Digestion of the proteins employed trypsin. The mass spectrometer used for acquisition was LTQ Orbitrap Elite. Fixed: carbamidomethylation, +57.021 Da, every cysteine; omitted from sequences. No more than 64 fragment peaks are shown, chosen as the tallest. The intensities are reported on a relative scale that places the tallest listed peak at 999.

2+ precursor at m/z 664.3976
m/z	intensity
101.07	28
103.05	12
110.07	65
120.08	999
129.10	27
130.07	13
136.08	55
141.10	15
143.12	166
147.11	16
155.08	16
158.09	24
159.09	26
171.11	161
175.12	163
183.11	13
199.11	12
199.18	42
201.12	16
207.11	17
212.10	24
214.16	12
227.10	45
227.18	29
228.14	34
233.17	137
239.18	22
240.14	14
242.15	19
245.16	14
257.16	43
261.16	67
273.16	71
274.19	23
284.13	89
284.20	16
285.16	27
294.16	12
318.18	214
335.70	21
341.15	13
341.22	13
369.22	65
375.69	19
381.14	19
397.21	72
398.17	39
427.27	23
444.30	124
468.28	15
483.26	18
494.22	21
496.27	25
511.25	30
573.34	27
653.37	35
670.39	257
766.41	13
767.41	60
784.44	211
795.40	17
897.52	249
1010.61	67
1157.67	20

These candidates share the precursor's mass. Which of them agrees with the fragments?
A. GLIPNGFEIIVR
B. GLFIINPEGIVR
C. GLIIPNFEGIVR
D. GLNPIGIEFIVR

The answer is GLFIINPEGIVR, option B. b and y ion matches: 5 for A, 12 for B, 7 for C and 5 for D.

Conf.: 0.99
Ions assigned: 175.12 = y1, 274.19 = y2, 444.30 = y4, 573.34 = y5, 670.39 = y6, 335.70 = y6++, 784.44 = y7, 897.52 = y8, 1010.61 = y9, 1157.67 = y10, 171.11 = b2, 318.18 = b3, 158.09 = y1-NH3, 257.16 = y2-NH3, 427.27 = y4-NH3, 653.37 = y6-NH3, 767.41 = y7-NH3, 143.12 = a2, 199.11 = internal-PE-CO, 199.18 = internal-II-CO, 212.10 = internal-NP, 227.10 = internal-PE, 227.18 = internal-II, 228.14 = internal-IN, 233.17 = internal-LF-CO, 261.16 = internal-LF, 284.13 = internal-PEG, 341.15 = internal-NPE, 341.22 = internal-IIN, 397.21 = internal-PEGI, 398.17 = internal-NPEG, 120.08 = F immonium